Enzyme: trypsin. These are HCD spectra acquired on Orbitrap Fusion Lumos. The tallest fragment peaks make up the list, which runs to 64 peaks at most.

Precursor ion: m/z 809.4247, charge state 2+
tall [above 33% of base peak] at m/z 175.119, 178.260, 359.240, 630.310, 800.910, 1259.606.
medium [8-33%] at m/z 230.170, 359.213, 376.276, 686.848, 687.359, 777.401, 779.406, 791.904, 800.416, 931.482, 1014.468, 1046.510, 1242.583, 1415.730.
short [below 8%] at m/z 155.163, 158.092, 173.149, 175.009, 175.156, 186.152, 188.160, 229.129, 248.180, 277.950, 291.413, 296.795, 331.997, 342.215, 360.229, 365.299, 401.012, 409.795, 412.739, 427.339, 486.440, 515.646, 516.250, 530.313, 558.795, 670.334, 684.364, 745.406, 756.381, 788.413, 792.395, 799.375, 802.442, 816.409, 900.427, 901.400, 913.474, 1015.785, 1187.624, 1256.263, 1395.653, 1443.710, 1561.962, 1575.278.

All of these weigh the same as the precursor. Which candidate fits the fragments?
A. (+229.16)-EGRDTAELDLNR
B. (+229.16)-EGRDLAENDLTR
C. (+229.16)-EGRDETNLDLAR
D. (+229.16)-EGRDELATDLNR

The peptide is (+229.16)-EGRDETNLDLAR (C). b and y ion matches: 8 for A, 7 for B, 12 for C and 9 for D.

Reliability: high, 99%
Fragment ions: [(158.092, "y1-NH3"), (175.119, "y1"), (229.129, "y2-NH3"), (230.170, "cleaved tag"), (342.215, "y3-NH3"), (359.213, "b1"), (359.240, "y3"), (516.250, "b7^2+"), (630.310, "b9^2+"), (670.334, "b4-NH3"), (684.364, "y6-NH3"), (686.848, "b10^2+"), (687.359, "b4"), (788.413, "a5"), (799.375, "b5-NH3"), (800.416, "precursor-H2O^2+"), (800.910, "precursor-NH3^2+"), (802.442, "y7"), (816.409, "b5"), (900.427, "b6-NH3"), (913.474, "y8-H2O"), (931.482, "y8"), (1014.468, "b7-NH3"), (1046.510, "y9"), (1242.583, "b9-NH3"), (1259.606, "b9")]